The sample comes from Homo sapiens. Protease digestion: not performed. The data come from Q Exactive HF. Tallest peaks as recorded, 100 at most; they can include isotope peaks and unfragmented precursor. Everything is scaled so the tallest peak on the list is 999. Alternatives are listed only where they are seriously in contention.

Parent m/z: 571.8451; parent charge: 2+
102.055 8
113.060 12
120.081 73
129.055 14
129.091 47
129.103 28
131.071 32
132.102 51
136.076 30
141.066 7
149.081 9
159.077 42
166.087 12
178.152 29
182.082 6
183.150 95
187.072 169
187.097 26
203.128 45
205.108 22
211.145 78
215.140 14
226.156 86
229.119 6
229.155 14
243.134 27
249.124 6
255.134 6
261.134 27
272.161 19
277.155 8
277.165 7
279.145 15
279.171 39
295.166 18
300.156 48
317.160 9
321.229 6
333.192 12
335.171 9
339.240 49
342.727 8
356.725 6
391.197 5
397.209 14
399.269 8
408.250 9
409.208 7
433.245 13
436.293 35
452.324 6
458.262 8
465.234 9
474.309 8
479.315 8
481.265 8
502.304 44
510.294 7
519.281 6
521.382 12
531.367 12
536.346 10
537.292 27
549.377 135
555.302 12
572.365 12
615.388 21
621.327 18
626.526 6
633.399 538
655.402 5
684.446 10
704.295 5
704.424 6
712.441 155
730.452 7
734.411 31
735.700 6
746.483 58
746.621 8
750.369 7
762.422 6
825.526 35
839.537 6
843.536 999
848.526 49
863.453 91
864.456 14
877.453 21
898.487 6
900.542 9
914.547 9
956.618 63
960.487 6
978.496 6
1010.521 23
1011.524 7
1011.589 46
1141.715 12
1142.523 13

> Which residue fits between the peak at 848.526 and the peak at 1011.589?
The distance between the peaks is 163.063, which fits the residue mass of tyrosine (Y), 163.063.

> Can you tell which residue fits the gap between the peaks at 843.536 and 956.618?
The distance between the peaks is 113.082, which fits the residue mass of leucine or isoleucine (L/I), 113.084.

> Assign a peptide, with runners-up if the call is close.
GEIPLPKLYI
Match confidence: 99%

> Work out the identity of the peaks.
immonium E at 102.06 | y1+ at 132.10 | immonium Y at 136.08 | a2+ at 159.08 | int. IP-CO at 183.15 | b2+ at 187.07 | int. IP at 211.15 | int. EI-CO at 215.14 | int. PK at 226.16 | int. EI at 243.13 | a3+ at 272.16 | y2-H2O+ at 277.16 | y2+ at 295.17 | b3+ at 300.16 | int. LPK at 339.24 | b4+ at 397.21 | y3+ at 408.25 | int. PLPK at 436.29 | int. LPKL at 452.32 | int. PKLY at 502.30 | b5+ at 510.29 | y4+ at 536.35 | int. PLPKL at 549.38 | y5+ at 633.40 | int. PLPKLY at 712.44 | y6+ at 746.48 | y7+ at 843.54 | b8+ at 848.53 | y8+ at 956.62 | b9+ at 1011.59

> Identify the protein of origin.
Protein GPR107 (GPR107, Q5VW38), residues 258 to 267.

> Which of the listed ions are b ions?
b2, b3, b4, b5, b8 and b9.

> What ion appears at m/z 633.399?
The peak at m/z 633.399 is y5+: the last 5 residues (PKLYI), charge 1+.